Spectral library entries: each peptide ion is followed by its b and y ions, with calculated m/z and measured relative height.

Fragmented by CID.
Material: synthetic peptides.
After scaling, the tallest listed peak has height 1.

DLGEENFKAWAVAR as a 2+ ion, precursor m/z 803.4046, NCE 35
mz 745.891 abund 1.00 y13²⁺
mz 673.378 abund 0.46 y6
mz 689.349 abund 0.44 y12²⁺
mz 602.341 abund 0.25 y5
mz 1062.584 abund 0.23 y9
mz 948.541 abund 0.16 y8
mz 1191.627 abund 0.13 y10
mz 416.262 abund 0.12 y4
mz 596.317 abund 0.12 y10²⁺
mz 1004.468 abund 0.09 b9
mz 660.838 abund 0.08 y11²⁺
mz 1360.653 abund 0.06 b12
mz 531.796 abund 0.05 y9²⁺
mz 1190.548 abund 0.05 b10
mz 1377.691 abund 0.04 y12
mz 345.224 abund 0.04 y3
mz 1261.585 abund 0.03 b11
mz 933.431 abund 0.03 b8
mz 415.182 abund 0.03 b4
mz 1431.690 abund 0.03 b13
mz 658.268 abund 0.02 b6
mz 246.156 abund 0.02 y2
mz 544.225 abund 0.02 b5
mz 680.830 abund 0.02 b12²⁺
mz 286.140 abund 0.02 b3
mz 631.296 abund 0.01 b11²⁺
mz 1320.670 abund 0.01 y11
mz 401.240 abund 0.01 y7²⁺
mz 805.336 abund 0.01 b7
mz 229.118 abund 0.01 b2
mz 716.349 abund 0.01 b13²⁺
mz 467.219 abund 0.01 b8²⁺

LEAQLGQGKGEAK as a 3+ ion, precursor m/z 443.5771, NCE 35
mz 543.799 abund 1.00 y11²⁺
mz 243.134 abund 0.12 b2
mz 608.320 abund 0.10 y12²⁺
mz 387.709 abund 0.04 y8²⁺
mz 556.291 abund 0.04 b11²⁺
mz 508.280 abund 0.03 y10²⁺
mz 218.150 abund 0.03 y2
mz 314.171 abund 0.01 b3
mz 555.314 abund 0.01 b5
mz 589.330 abund 0.01 y6
mz 404.214 abund 0.01 y4
mz 774.410 abund 0.01 y8
mz 359.198 abund 0.01 y7²⁺
mz 295.169 abund 0.01 y6²⁺
mz 887.495 abund 0.01 y9
mz 147.113 abund 0.01 y1
mz 612.335 abund 0.01 b6
mz 491.769 abund 0.01 b10²⁺
mz 740.394 abund 0.01 b7
mz 591.809 abund 0.01 b12²⁺
mz 717.389 abund 0.01 y7
mz 532.309 abund 0.01 y5
mz 925.510 abund 0.01 b9
mz 347.193 abund 0.01 y3
mz 982.532 abund 0.01 b10
mz 266.658 abund 0.01 y5²⁺
mz 797.415 abund 0.01 b8

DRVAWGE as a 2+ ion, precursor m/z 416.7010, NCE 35
mz 628.320 abund 1.00 b5
mz 205.082 abund 0.57 y2
mz 442.241 abund 0.56 b4
mz 391.161 abund 0.49 y3
mz 685.342 abund 0.41 b6
mz 148.060 abund 0.16 y1
mz 561.267 abund 0.16 y5
mz 272.135 abund 0.12 b2
mz 371.204 abund 0.07 b3
mz 343.174 abund 0.06 b6²⁺
mz 462.198 abund 0.05 y4
mz 314.664 abund 0.01 b5²⁺
mz 717.368 abund 0.01 y6

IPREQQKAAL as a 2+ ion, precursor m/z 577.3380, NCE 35
mz 476.272 abund 1.00 b8²⁺
mz 511.791 abund 0.88 b9²⁺
mz 520.796 abund 0.39 y9²⁺
mz 440.754 abund 0.28 b7²⁺
mz 752.405 abund 0.20 b6
mz 880.500 abund 0.14 b7
mz 624.346 abund 0.09 b5
mz 402.271 abund 0.05 y4
mz 496.288 abund 0.04 b4
mz 367.245 abund 0.03 b3
mz 951.537 abund 0.02 b8
mz 472.270 abund 0.02 y8²⁺
mz 787.431 abund 0.01 y7
mz 376.706 abund 0.01 b6²⁺
mz 530.330 abund 0.01 y5
mz 943.532 abund 0.01 y8
mz 1022.574 abund 0.01 b9
mz 1040.585 abund 0.01 y9
mz 274.176 abund 0.01 y3
mz 658.388 abund 0.01 y6
mz 211.144 abund 0.01 b2
mz 203.139 abund 0.01 y2
mz 312.677 abund 0.01 b5²⁺
mz 394.219 abund 0.01 y7²⁺

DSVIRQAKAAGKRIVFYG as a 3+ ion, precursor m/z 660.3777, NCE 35
mz 871.015 abund 1.00 b16²⁺
mz 797.481 abund 0.64 b15²⁺
mz 613.354 abund 0.56 b12²⁺
mz 485.239 abund 0.38 y4
mz 485.277 abund 0.38 b9²⁺
mz 770.416 abund 0.34 b7
mz 939.541 abund 0.31 y8
mz 541.311 abund 0.30 y10²⁺
mz 839.499 abund 0.28 y15²⁺
mz 898.510 abund 0.26 b8
mz 1010.578 abund 0.24 y9
mz 571.320 abund 0.22 b5
mz 1081.615 abund 0.21 y10
mz 754.425 abund 0.20 y6
mz 598.324 abund 0.20 y5
mz 549.307 abund 0.19 b11²⁺
mz 882.520 abund 0.19 y7
mz 747.947 abund 0.18 b14²⁺
mz 605.359 abund 0.17 y11²⁺
mz 520.796 abund 0.14 b10²⁺
mz 691.405 abund 0.14 b13²⁺
mz 505.793 abund 0.12 y9²⁺
mz 415.219 abund 0.11 b4
mz 239.103 abund 0.11 y2
mz 302.135 abund 0.09 b3
mz 699.378 abund 0.09 b6
mz 386.171 abund 0.08 y3
mz 470.274 abund 0.07 y8²⁺
mz 952.547 abund 0.06 b17²⁺
mz 969.548 abund 0.06 b9
mz 449.759 abund 0.06 b8²⁺
mz 932.549 abund 0.06 y17²⁺
mz 286.164 abund 0.06 b5²⁺
mz 1097.606 abund 0.03 b11
mz 350.193 abund 0.03 b6²⁺
mz 1225.701 abund 0.02 b12
mz 1209.710 abund 0.02 y11
mz 203.066 abund 0.01 b2
mz 1040.585 abund 0.01 b10
mz 1280.747 abund 0.01 y12

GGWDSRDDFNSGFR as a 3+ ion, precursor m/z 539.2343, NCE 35
mz 658.287 abund 1.00 y11²⁺
mz 518.710 abund 0.43 b9²⁺
mz 600.773 abund 0.42 y10²⁺
mz 580.284 abund 0.41 y5
mz 466.241 abund 0.40 y4
mz 379.209 abund 0.24 y3
mz 575.731 abund 0.23 b10²⁺
mz 751.326 abund 0.20 y12²⁺
mz 619.247 abund 0.19 b11²⁺
mz 659.290 abund 0.14 b6
mz 445.175 abund 0.13 b8²⁺
mz 301.130 abund 0.12 b3
mz 416.156 abund 0.11 b4
mz 889.344 abund 0.08 b8
mz 364.180 abund 0.08 y6²⁺
mz 727.352 abund 0.06 y6
mz 557.257 abund 0.06 y9²⁺
mz 1036.412 abund 0.06 b9
mz 290.646 abund 0.05 y5²⁺
mz 322.187 abund 0.04 y2
mz 330.148 abund 0.03 b6²⁺
mz 503.188 abund 0.02 b5
mz 421.693 abund 0.02 y7²⁺
mz 774.317 abund 0.02 b7
mz 175.119 abund 0.01 y1
mz 387.662 abund 0.01 b7²⁺
mz 479.207 abund 0.01 y8²⁺
mz 842.379 abund 0.01 y7
mz 721.292 abund 0.01 b13²⁺
mz 957.406 abund 0.01 y8
mz 647.758 abund 0.01 b12²⁺
mz 233.624 abund 0.01 y4²⁺
mz 1150.455 abund 0.01 b10
mz 1113.507 abund 0.01 y9

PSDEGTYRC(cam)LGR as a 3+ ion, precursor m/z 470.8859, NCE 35
mz 657.299 abund 1.00 y11²⁺
mz 613.783 abund 0.95 y10²⁺
mz 556.269 abund 0.24 y9²⁺
mz 491.748 abund 0.15 y8²⁺
mz 185.092 abund 0.05 b2
mz 300.119 abund 0.04 b3
mz 429.162 abund 0.04 b4
mz 453.701 abund 0.03 b8²⁺
mz 463.237 abund 0.02 y7²⁺
mz 505.255 abund 0.02 y4
mz 412.713 abund 0.01 y6²⁺
mz 175.119 abund 0.01 y1
mz 345.224 abund 0.01 y3
mz 232.140 abund 0.01 y2
mz 590.259 abund 0.01 b10²⁺
mz 618.769 abund 0.01 b11²⁺
mz 331.182 abund 0.01 y5²⁺
mz 587.231 abund 0.01 b6
mz 661.356 abund 0.01 y5
mz 486.183 abund 0.01 b5
mz 173.116 abund 0.01 y3²⁺
mz 253.131 abund 0.01 y4²⁺
mz 750.294 abund 0.01 b7
mz 906.395 abund 0.01 b8
mz 824.420 abund 0.01 y6
mz 1066.426 abund 0.01 b9

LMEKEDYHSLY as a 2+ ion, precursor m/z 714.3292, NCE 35
mz 623.792 abund 1.00 b10²⁺
mz 567.250 abund 0.89 b9²⁺
mz 746.339 abund 0.72 b6
mz 1046.461 abund 0.47 b8
mz 682.320 abund 0.42 y5
mz 523.734 abund 0.38 b8²⁺
mz 909.402 abund 0.28 b7
mz 657.787 abund 0.24 y10²⁺
mz 519.256 abund 0.21 y4
mz 1183.527 abund 0.21 y9
mz 592.267 abund 0.19 y9²⁺
mz 926.389 abund 0.19 y7
mz 1054.484 abund 0.18 y8
mz 1133.493 abund 0.18 b9
mz 245.132 abund 0.15 b2
mz 502.269 abund 0.12 b4
mz 631.312 abund 0.11 b5
mz 797.346 abund 0.11 y6
mz 374.174 abund 0.10 b3
mz 295.165 abund 0.08 y2
mz 527.746 abund 0.06 y8²⁺
mz 382.197 abund 0.04 y3
mz 1246.577 abund 0.02 b10
mz 1314.567 abund 0.02 y10
mz 455.205 abund 0.01 b7²⁺
mz 399.177 abund 0.01 y6²⁺
mz 316.160 abund 0.01 b5²⁺

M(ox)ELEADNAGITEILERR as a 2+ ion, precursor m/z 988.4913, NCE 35
mz 636.357 abund 1.00 y11²⁺
mz 850.452 abund 0.23 y15²⁺
mz 729.389 abund 0.21 y13²⁺
mz 1271.707 abund 0.11 y11
mz 686.431 abund 0.05 y5
mz 331.220 abund 0.05 y2
mz 914.974 abund 0.04 y16²⁺
mz 1801.864 abund 0.03 b16
mz 1086.627 abund 0.03 y9
mz 705.276 abund 0.03 b6
mz 916.521 abund 0.03 y7
mz 519.212 abund 0.02 b4
mz 1645.763 abund 0.02 b15
mz 901.435 abund 0.02 b16²⁺
mz 1060.462 abund 0.02 b10
mz 590.249 abund 0.02 b5
mz 1157.664 abund 0.02 y10
mz 693.870 abund 0.02 y12²⁺
mz 579.336 abund 0.01 y10²⁺
mz 1290.552 abund 0.01 b12
mz 1457.771 abund 0.01 y13
mz 815.473 abund 0.01 y6
mz 460.263 abund 0.01 y3
mz 390.169 abund 0.01 b3
mz 1386.734 abund 0.01 y12
mz 890.356 abund 0.01 b8
mz 1161.509 abund 0.01 b11
mz 573.347 abund 0.01 y4
mz 1029.605 abund 0.01 y8
mz 515.306 abund 0.01 y8²⁺
mz 1828.940 abund 0.01 y16

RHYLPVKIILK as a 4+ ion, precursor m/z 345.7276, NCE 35
mz 405.794 abund 1.00 y7²⁺
mz 285.661 abund 0.29 b4²⁺
mz 457.231 abund 0.25 b3
mz 243.686 abund 0.22 y4²⁺
mz 373.281 abund 0.19 y3
mz 570.315 abund 0.16 b4
mz 336.543 abund 0.15 b8³⁺
mz 486.365 abund 0.12 y4
mz 294.167 abund 0.11 b2
mz 229.119 abund 0.11 b3²⁺
mz 334.187 abund 0.11 b5²⁺
mz 260.197 abund 0.10 y2
mz 147.113 abund 0.10 y1
mz 147.587 abund 0.10 b2²⁺
mz 447.769 abund 0.07 b7²⁺
mz 374.238 abund 0.07 b9³⁺
mz 766.436 abund 0.06 b6
mz 462.336 abund 0.05 y8²⁺
mz 362.914 abund 0.05 y9³⁺
mz 270.865 abund 0.05 y7³⁺
mz 543.868 abund 0.04 y9²⁺
mz 614.460 abund 0.04 y5
mz 383.722 abund 0.04 b6²⁺
mz 560.853 abund 0.04 b9²⁺
mz 411.933 abund 0.03 b10³⁺
mz 504.311 abund 0.03 b8²⁺
mz 298.848 abund 0.02 b7³⁺
mz 307.734 abund 0.01 y5²⁺
mz 713.528 abund 0.01 y6
mz 308.560 abund 0.01 y8³⁺
mz 357.268 abund 0.01 y6²⁺
mz 187.144 abund 0.01 y3²⁺
mz 205.492 abund 0.01 y5³⁺
mz 810.581 abund 0.01 y7
mz 256.150 abund 0.01 b6³⁺
mz 667.367 abund 0.01 b5
mz 190.776 abund 0.01 b4³⁺
mz 238.514 abund 0.01 y6³⁺
mz 223.127 abund 0.01 b5³⁺
mz 612.397 abund 0.01 y10²⁺
mz 153.082 abund 0.01 b3³⁺
mz 617.395 abund 0.01 b10²⁺

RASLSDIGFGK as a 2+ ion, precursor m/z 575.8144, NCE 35
mz 630.321 abund 1.00 b6
mz 521.308 abund 0.73 y5
mz 947.495 abund 0.27 b9
mz 800.426 abund 0.25 b8
mz 408.224 abund 0.15 y4
mz 743.405 abund 0.14 b7
mz 1004.516 abund 0.14 b10
mz 204.134 abund 0.10 y2
mz 351.203 abund 0.09 y3
mz 994.520 abund 0.03 y10
mz 515.294 abund 0.02 b5
mz 723.367 abund 0.02 y7
mz 400.717 abund 0.02 b8²⁺
mz 428.262 abund 0.02 b4
mz 636.335 abund 0.02 y6
mz 923.483 abund 0.02 y9
mz 502.762 abund 0.01 b10²⁺
mz 372.206 abund 0.01 b7²⁺
mz 474.251 abund 0.01 b9²⁺
mz 836.451 abund 0.01 y8
mz 315.178 abund 0.01 b3
mz 228.146 abund 0.01 b2
mz 462.245 abund 0.01 y9²⁺
mz 261.158 abund 0.01 y5²⁺
mz 362.187 abund 0.01 y7²⁺
mz 258.150 abund 0.01 b5²⁺

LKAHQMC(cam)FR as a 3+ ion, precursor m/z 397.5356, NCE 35
mz 475.210 abund 1.00 y7²⁺
mz 539.258 abund 0.53 y8²⁺
mz 482.218 abund 0.16 y3
mz 450.282 abund 0.12 b4
mz 613.258 abund 0.11 y4
mz 741.317 abund 0.10 y5
mz 439.692 abund 0.09 y6²⁺
mz 371.162 abund 0.07 y5²⁺
mz 289.674 abund 0.07 b5²⁺
mz 355.194 abund 0.07 b6²⁺
mz 322.187 abund 0.06 y2
mz 242.186 abund 0.05 b2
mz 175.119 abund 0.02 y1
mz 225.645 abund 0.02 b4²⁺
mz 435.210 abund 0.02 b7²⁺
mz 313.223 abund 0.01 b3
mz 307.133 abund 0.01 y4²⁺
mz 508.744 abund 0.01 b8²⁺
mz 578.341 abund 0.01 b5
mz 241.613 abund 0.01 y3²⁺
mz 878.376 abund 0.01 y6
mz 949.413 abund 0.01 y7
mz 157.115 abund 0.01 b3²⁺
mz 709.381 abund 0.01 b6
mz 161.597 abund 0.01 y2²⁺

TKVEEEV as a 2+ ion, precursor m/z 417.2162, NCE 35
mz 716.346 abund 1.00 b6
mz 604.282 abund 0.71 y5
mz 230.150 abund 0.45 b2
mz 358.677 abund 0.33 b6²⁺
mz 458.261 abund 0.27 b4
mz 587.304 abund 0.24 b5
mz 376.171 abund 0.21 y3
mz 247.129 abund 0.07 y2
mz 329.218 abund 0.07 b3
mz 505.214 abund 0.07 y4
mz 732.377 abund 0.01 y6
mz 118.086 abund 0.01 y1
mz 294.155 abund 0.01 b5²⁺

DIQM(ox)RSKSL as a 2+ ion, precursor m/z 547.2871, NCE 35
mz 481.740 abund 1.00 b8²⁺
mz 489.774 abund 0.92 y8²⁺
mz 433.232 abund 0.41 y7²⁺
mz 438.224 abund 0.36 b7²⁺
mz 875.440 abund 0.36 b7
mz 747.345 abund 0.25 b6
mz 737.397 abund 0.23 y6
mz 219.134 abund 0.20 y2
mz 865.456 abund 0.17 y7
mz 229.118 abund 0.16 b2
mz 590.362 abund 0.11 y5
mz 660.313 abund 0.11 b5
mz 357.177 abund 0.09 b3
mz 434.261 abund 0.07 y4
mz 347.229 abund 0.05 y3
mz 504.212 abund 0.04 b4
mz 374.176 abund 0.02 b6²⁺
mz 962.472 abund 0.01 b8
mz 295.685 abund 0.01 y5²⁺